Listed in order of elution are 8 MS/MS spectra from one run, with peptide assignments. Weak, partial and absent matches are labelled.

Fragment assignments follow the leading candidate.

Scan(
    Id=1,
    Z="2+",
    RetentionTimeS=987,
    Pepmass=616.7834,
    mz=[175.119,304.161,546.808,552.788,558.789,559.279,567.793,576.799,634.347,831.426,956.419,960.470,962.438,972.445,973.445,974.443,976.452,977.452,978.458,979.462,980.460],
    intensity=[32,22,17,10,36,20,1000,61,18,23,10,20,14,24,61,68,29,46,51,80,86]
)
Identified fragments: y1 175.119; y2 304.161; b4 634.347; b6-H3PO4 831.426; b7-H3PO4 960.470; precursor-H3PO4++ 567.793
Rank 1: [TMTpro]-GSGQQS[Phospho]ER [90%]
Calculated monoisotopic mass: 1231.5519 Da; Intensity explained: 64%; Bonds covered: 3 of 7; Protein match: Putative RNA-binding protein 15B (RBM15B, Q8NDT2)

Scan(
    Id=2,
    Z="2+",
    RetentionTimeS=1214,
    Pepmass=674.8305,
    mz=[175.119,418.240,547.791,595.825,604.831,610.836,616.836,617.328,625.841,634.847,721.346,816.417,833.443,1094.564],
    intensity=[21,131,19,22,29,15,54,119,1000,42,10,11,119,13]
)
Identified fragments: y1 175.119; y4 418.240; y7 721.346; b5-H3PO4 833.443; precursor-H3PO4++ 625.841
Rank 1: [TMTpro]-S[Phospho]RSTDVGSR [85%]
Calculated monoisotopic mass: 1347.6468 Da; Intensity explained: 80%; Bonds covered: 3 of 8; Protein match: Centrosomal protein of 170 kDa (CEP170, Q5SW79)

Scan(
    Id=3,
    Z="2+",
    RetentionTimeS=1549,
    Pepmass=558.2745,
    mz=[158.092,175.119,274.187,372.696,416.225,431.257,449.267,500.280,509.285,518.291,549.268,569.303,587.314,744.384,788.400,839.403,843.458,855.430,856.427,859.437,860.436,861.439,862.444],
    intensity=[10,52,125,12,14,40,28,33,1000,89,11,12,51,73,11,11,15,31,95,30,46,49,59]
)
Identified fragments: y1 175.119; y2 274.187; y5 587.314; y1-NH3 158.092; y5-H2O 569.303; b2-H3PO4 431.257; b5-H3PO4 744.384; b6-H3PO4 843.458; precursor-H3PO4++ 509.285; precursor-H2O++ 549.268
Rank 1: [TMTpro]-GS[Phospho]PSEVR [90%]; or [TMTpro]-GSPS[Phospho]EVR [5%]
Calculated monoisotopic mass: 1114.5344 Da; Intensity explained: 73%; Bonds covered: 3 of 6; Protein match: Serine/threonine-protein kinase DCLK1 (DCLK1, O15075)

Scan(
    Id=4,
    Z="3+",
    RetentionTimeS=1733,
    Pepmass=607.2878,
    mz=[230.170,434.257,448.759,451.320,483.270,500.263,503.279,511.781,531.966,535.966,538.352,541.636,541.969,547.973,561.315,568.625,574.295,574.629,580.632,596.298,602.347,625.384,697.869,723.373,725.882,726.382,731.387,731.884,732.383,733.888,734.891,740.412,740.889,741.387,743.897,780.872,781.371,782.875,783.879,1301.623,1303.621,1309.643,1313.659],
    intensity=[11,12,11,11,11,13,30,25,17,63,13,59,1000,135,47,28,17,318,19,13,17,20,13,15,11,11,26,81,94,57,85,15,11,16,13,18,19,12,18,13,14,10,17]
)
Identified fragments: y1 451.320; y2 538.352; y3 625.384; y4 740.412; y5++ 448.759; b1 434.257; y6-H3PO4++ 483.270; y7-H3PO4++ 511.781; y8-H3PO4++ 561.315; b2-H3PO4 503.279; b3-H3PO4 602.347; precursor-H3PO4+++ 574.629
Rank 1: [TMTpro]-ES[Phospho]VGS[Phospho]RDSSK[TMTpro] [99%]
Calculated monoisotopic mass: 1818.8411 Da; Intensity explained: 22%; Bonds covered: 6 of 9; Protein match: Microtubule-associated protein 1S (MAP1S, Q66K74)

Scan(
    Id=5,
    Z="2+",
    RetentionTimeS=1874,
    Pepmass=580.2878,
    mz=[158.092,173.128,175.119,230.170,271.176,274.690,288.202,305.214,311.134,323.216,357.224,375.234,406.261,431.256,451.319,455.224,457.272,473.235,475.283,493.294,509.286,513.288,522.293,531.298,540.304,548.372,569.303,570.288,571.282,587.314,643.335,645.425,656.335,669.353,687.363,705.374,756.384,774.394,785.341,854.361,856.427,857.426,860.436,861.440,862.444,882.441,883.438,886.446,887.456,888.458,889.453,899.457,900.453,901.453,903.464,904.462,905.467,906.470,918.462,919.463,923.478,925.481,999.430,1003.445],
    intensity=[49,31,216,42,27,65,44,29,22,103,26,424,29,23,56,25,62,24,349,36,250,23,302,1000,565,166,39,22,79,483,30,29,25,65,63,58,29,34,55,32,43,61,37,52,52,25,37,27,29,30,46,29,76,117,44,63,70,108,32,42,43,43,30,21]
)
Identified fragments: y1 175.119; y2 288.202; y3 375.234; y5 587.314; b1 406.261; b4 785.341; y1-NH3 158.092; y2-NH3 271.176; y3-H2O 357.224; y4-NH3 473.235; y5-H2O 569.303; y5-NH3 570.288; y6-H3PO4 656.335; b2-H3PO4 475.283; b4-H3PO4 687.363; b5-H3PO4 774.394; b5-H2O 854.361; precursor-H3PO4++ 531.298; precursor-H2O++ 571.282; tag ion 305.214
Rank 1: [TMTpro]-TS[Phospho]PDSLR [99%]
Calculated monoisotopic mass: 1158.5607 Da; Intensity explained: 49%; Bonds covered: 5 of 6

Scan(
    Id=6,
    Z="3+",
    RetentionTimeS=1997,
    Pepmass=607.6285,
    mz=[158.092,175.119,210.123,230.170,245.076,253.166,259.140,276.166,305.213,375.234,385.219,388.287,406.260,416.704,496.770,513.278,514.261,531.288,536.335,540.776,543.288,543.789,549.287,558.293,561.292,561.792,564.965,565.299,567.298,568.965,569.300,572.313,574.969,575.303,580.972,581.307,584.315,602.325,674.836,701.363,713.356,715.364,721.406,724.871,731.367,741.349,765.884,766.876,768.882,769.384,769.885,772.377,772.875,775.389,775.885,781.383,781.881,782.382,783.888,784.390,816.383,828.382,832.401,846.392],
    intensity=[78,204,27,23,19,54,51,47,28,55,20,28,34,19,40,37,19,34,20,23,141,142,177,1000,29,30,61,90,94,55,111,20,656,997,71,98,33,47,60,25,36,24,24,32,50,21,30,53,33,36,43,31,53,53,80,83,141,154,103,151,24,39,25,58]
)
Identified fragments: y1 175.119; y2 276.166; y3 375.234; b1 406.260; b4 721.406; b6++ 496.770; b7++ 561.292; y1-NH3 158.092; y2-NH3 259.140; y5-H3PO4 531.288; y6-H3PO4 602.325; y7-H3PO4 731.367; y8-H3PO4 846.392; y10-H3PO4++ 558.293; b10-H3PO4++ 674.836; precursor-H3PO4+++ 574.969; int DLR 385.219; int LRDE 514.261; tag ion 305.213; b7++ isotope 561.792; precursor-H3PO4+++ isotope 575.303
Rank 1: [TMTpro]-TSDLRDEASS[Phospho]VTR [55%]; or [TMTpro]-TSDLRDEAS[Phospho]SVTR [45%]
Protein match: Zinc finger CCCH domain-containing protein 18 (ZC3H18, Q86VM9)

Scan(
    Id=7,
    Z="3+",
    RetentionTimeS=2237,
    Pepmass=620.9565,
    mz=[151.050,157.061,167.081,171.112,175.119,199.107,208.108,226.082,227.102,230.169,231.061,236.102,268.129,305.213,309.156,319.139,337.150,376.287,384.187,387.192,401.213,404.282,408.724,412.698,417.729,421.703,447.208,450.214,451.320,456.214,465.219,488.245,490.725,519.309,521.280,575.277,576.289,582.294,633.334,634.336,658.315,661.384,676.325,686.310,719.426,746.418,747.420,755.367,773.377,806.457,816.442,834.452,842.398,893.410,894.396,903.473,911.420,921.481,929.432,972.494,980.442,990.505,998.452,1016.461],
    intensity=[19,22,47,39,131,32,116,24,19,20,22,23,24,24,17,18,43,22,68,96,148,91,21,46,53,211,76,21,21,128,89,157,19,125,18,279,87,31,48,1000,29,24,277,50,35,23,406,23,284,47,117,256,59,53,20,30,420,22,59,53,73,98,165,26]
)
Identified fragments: y1 175.119; y3 401.213; y4 488.245; y5 575.277; y6 676.325; y7 773.377; y7++ 387.192; b1 404.282; b2 519.309; b3 634.336; b4 747.420; b5 834.452; b6 921.481; y3-NH3 384.187; y6-H2O 658.315; y7-H2O 755.367; y8-H3PO4 842.398; y8-H3PO4++ 421.703; y9-H3PO4 929.432; y9-H3PO4++ 465.219; y10-H3PO4 1016.461; b5-H2O 816.442; b6-H2O 903.473; b7-H3PO4 990.505; a1 376.287; a4 719.426; a5 806.457; int PT-CO 171.112; int PT 199.107; int PE 227.102; int DD 231.061; tag ion 305.213
Rank 1: [TMTpro]-VDDLSSS[Phospho]PTSSPER [99%]
Calculated monoisotopic mass: 1859.8475 Da; Intensity explained: 70%; Bonds covered: 12 of 13; Protein match: DDB1- and CUL4-associated factor 5 (DCAF5, Q96JK2)

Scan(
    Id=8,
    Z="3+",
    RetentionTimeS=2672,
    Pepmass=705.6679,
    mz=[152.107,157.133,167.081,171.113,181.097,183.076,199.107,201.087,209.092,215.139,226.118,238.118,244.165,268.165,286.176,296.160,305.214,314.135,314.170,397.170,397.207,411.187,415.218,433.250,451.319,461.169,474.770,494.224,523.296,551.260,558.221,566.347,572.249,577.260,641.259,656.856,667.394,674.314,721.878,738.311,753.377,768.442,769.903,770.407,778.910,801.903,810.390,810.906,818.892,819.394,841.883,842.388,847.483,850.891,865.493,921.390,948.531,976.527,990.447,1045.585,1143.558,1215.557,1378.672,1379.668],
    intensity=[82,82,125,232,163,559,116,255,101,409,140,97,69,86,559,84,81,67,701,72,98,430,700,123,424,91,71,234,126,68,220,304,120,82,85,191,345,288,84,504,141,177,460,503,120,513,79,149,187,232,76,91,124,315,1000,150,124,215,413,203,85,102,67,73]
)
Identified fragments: y1 451.319; y2 566.347; y3 667.394; y4 768.442; y5 865.493; y5++ 433.250; y7 1143.558; y12++ 850.891; b2 201.087; b3 314.170; b4 415.218; y5-H2O 847.483; y6-H3PO4 948.531; y6-H3PO4++ 474.770; y7-H3PO4 1045.585; y7-H3PO4++ 523.296; y11-H3PO4++ 753.377; y12-H3PO4++ 801.903; y12-CH4SO++ 818.892; y12-H2O++ 841.883; b2-H2O 183.076; b3-H2O 296.160; b4-H2O 397.207; a3 286.176; int TP-CO 171.113; int TP-H2O 181.097; int TP 199.107; int LT 215.139; int PTD 314.135; int PPTD 411.187; int PTDM[Oxidation] 461.169; int PPTDM[Oxidation] 558.221; tag ion 305.214; y12-CH4SO++ isotope 819.394; y12-H2O++ isotope 842.388
Rank 1: [Acetyl]-SALTPPTDM[Oxidation]PT[Phospho]PTTDK[TMTpro] [99%]
Calculated monoisotopic mass: 2113.9815 Da; Intensity explained: 66%; Bonds covered: 9 of 15; Protein match: Protein RUFY3 (RUFY3, Q7L099)

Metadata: Species of origin: Homo sapiens. Experimental condition: run type: fraction series; extract: Fe-NTA phosphopeptide enrichment; fraction: 7. Enzyme used for proteolysis: trypsin. MS instrument: Orbitrap Ascend | fragmentation: HCD.